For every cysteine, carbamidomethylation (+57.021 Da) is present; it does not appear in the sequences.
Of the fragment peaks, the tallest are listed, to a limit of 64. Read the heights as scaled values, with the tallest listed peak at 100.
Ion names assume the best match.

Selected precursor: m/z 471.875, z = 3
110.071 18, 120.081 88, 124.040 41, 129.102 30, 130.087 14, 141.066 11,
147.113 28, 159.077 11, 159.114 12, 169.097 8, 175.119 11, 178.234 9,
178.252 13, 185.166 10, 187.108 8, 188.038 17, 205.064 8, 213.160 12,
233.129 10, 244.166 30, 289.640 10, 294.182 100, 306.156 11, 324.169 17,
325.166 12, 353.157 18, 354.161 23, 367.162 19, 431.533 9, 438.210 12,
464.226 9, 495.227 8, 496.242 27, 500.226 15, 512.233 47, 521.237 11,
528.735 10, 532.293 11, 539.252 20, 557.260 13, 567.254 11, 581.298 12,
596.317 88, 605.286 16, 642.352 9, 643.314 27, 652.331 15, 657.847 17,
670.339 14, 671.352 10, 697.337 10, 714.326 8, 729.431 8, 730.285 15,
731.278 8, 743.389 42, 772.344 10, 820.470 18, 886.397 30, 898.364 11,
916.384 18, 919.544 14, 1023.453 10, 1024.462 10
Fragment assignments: 147.113 -> y1 +K; 294.182 -> y2 +F; 496.242 -> y4 +SD; 643.314 -> y5 +F; 772.344 -> y6 +E; 886.397 -> y7 +N; 1023.453 -> y8 +H; 512.233 -> y8 2+; 605.286 -> y10 2+ +SV; 205.064 -> b2 +GM[+15.9949]; 129.102 -> y1-H2O; 130.087 -> y1-NH3; 141.066 -> b2-CH4SO; 464.226 -> b5-CH4SO; 306.156 -> int(SVH-H2O); 324.169 -> int(SVH); 438.210 -> int(SVHN); 110.071 -> immonium H; 120.081 -> immonium F; 1024.462 -> y8 iso1
Best candidate: GM[+15.9949]SVHNEFSDFK (prob. 99%)
Theoretical neutral mass: 1412.6031 Da; Backbone bonds with an ion: 8 of 11; Measured neutral mass: 1412.603 Da

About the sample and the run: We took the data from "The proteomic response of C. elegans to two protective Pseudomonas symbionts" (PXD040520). The sample originates from Caenorhabditis elegans. Recorded for this sample: material: whole body; genotype: wild type; treatment: Escherichia coli OP50 (control); time: 12 h post L4 (young adult); medium: peptone-free medium plates. Cleavage enzyme: trypsin. Recorded with HCD fragmentation (instrument: Orbitrap Fusion Lumos).